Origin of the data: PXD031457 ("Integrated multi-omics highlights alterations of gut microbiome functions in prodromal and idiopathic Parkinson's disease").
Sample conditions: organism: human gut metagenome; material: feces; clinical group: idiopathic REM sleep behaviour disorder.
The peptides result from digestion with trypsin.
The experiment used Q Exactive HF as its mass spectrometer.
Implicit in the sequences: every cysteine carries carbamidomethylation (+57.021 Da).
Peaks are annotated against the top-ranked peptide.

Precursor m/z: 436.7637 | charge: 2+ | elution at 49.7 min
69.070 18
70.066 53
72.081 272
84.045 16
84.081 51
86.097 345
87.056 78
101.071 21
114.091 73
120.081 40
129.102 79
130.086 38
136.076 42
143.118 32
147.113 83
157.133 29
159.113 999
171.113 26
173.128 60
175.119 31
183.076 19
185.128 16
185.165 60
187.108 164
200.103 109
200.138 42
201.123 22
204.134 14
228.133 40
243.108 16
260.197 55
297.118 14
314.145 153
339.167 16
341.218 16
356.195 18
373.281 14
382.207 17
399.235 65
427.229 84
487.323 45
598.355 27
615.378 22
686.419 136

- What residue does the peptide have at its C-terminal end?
  Lysine (K)

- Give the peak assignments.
  m/z 72.081: V immonium
m/z 84.045: Q-NH3 immonium
m/z 84.081: K-NH3 immonium
m/z 86.097: L/I immonium
m/z 87.056: N immonium
m/z 101.071: Q immonium
m/z 129.102: y1-H2O
m/z 130.086: y1-NH3
m/z 143.118: internal VA-CO
m/z 147.113: y1
m/z 159.113: a2
m/z 171.113: internal VA
m/z 187.108: b2
m/z 200.103: internal AQ
m/z 200.138: internal NI-CO
m/z 228.133: internal NI
m/z 243.108: internal QN
m/z 260.197: y2
m/z 314.145: internal AQN
m/z 341.218: internal NIL
m/z 356.195: internal QNI
m/z 373.281: y3
m/z 427.229: internal AQNI
m/z 487.323: y4
m/z 598.355: y5-NH3
m/z 615.378: y5
m/z 686.419: y6

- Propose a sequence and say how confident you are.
  1. SVAQNILK (almost certain, 99%)

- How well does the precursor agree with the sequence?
  From the calculated m/z, 436.7636, an error of +0.1 ppm follows.

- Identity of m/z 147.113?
  At m/z 147.113 the ion is y1, which denotes the last residue (K), charge 1+.

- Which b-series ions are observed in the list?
  b2.